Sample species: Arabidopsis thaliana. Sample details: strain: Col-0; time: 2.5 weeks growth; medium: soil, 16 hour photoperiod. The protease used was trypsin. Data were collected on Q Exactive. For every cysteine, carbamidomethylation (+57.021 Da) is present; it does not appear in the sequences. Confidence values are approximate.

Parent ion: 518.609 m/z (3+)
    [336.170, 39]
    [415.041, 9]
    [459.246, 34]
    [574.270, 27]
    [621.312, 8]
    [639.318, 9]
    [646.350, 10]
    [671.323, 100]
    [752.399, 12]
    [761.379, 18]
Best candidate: IPQTASATLPDFHR (confidence 0.60)
Measured neutral mass: 1552.805 Da
Fragment matches: y5+ = 671.323, y5++ = 336.170, y3+ = 459.246, y4+ = 574.270, b8-H2O+ = 752.399